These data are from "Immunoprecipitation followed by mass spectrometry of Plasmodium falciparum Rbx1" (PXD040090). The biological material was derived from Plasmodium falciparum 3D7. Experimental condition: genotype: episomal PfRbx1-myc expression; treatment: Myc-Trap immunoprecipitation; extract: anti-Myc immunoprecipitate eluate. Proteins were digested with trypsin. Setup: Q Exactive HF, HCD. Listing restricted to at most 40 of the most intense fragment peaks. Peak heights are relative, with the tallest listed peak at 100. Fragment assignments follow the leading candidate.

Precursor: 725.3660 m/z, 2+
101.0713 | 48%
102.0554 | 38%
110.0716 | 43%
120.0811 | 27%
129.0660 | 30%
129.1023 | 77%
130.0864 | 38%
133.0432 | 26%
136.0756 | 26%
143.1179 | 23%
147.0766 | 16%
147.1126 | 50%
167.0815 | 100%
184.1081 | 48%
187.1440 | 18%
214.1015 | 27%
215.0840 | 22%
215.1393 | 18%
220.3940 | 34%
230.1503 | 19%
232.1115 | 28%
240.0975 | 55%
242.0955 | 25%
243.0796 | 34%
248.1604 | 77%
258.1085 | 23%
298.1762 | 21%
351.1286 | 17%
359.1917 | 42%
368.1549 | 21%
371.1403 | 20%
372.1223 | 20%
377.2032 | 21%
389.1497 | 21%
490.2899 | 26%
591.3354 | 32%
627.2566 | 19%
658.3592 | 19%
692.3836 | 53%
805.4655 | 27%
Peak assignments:
ion	m/z
y_1+	147.1126
y_2+	248.1604
y_3+	377.2032
y_4+	490.2899
y_5+	591.3354
y_6+	692.3836
y_7+	805.4655
b_3+	389.1497
y_1-H2O+	129.1023
y_1-NH3+	130.0864
y_2-H2O+	230.1503
y_3-H2O+	359.1917
b_2-H2O+	242.0955
b_2-NH3+	243.0796
b_3-H2O+	371.1403
b_3-NH3+	372.1223
b_5-H2O+	627.2566
a_1+	101.0713
a_2+	232.1115
internal LT-CO	187.1440
internal LT	215.1393
internal EQ-H2O	240.0975
internal EQ	258.1085
E immonium	102.0554
Assignment: QMEQQLTTLETK (confidence 99%)
Modifications: none; Molecular formula: C60H104N16O23S; Precursor error: -0.4 ppm; Share of listed intensity explained: 62%; Backbone bonds with an ion: 8 of 11; Observed mass: 1448.717 Da